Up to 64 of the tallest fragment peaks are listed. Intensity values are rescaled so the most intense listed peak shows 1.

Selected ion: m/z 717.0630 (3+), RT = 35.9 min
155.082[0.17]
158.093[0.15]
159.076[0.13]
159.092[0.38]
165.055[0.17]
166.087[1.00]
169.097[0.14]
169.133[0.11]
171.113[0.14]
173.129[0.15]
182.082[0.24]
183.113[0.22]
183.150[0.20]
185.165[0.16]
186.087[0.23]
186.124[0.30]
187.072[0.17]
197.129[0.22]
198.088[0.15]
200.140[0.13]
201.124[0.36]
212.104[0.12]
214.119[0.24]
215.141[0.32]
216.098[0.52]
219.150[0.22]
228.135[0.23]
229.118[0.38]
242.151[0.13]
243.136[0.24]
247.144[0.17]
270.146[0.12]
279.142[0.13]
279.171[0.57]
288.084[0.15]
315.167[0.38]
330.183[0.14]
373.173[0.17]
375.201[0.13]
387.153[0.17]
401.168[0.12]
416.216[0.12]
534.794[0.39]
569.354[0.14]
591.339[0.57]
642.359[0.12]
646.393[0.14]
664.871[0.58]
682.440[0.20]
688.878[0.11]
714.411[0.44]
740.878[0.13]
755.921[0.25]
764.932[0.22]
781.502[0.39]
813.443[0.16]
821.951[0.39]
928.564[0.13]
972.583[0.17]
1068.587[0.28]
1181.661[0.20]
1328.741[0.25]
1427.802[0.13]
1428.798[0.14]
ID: GKRVQLVGDDIFVTNVEIF (confidence 99%)
Mods: none
Mass error: +4.3 ppm
Backbone bonds with an ion: 12 of 18
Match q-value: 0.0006
Protein: Enolase (eno, A0A0K2GFS9)
Protein positions: 305-323
Taxon: Nitrospira moscoviensis
Precursor neutral mass: 2148.167 Da
Residues the ladder does not order: G1-K2, R3-Q5, G8-D10, V16-E17
Fragment annotation: y1 at 166.087; y2 at 279.171; b2 at 186.124; b5 at 569.354; b6 at 682.440; b7 at 781.502; b10 at 1068.587; b10²⁺ at 534.794; b11 at 1181.661; b11²⁺ at 591.339; b12 at 1328.741; b12²⁺ at 664.871; b13 at 1427.802; b13²⁺ at 714.411; b14²⁺ at 764.932; b15²⁺ at 821.951; b2-NH3 at 169.097; b14-H2O²⁺ at 755.921; b15-NH3²⁺ at 813.443; int VT-CO at 173.129; int VT-H2O at 183.113; int TN-H2O at 198.088; int VQ-CO at 200.140; int VT at 201.124; int NV at 214.119; int EI-CO at 215.141; int TN at 216.098; int FV-CO at 219.150; int VQ at 228.135; int DI at 229.118; int QL at 242.151; int EI at 243.136; int FV at 247.144; int GDD at 288.084; int VTN at 315.167; int VGDD at 387.153; int GDDI at 401.168; b13 isotope at 1428.798

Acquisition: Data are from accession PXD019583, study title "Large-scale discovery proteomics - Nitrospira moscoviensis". Source species: Nitrospira moscoviensis. Recorded for this sample: strain: M-1; genome: NZ_CP011801.1; material: cells; medium: NOB mineral salts medium with nitrite; setting: membrane bioreactor, steady state; extract: membrane protein fraction (DDM solubilised). Proteolysis: chymotrypsin. Acquisition was done on Q Exactive.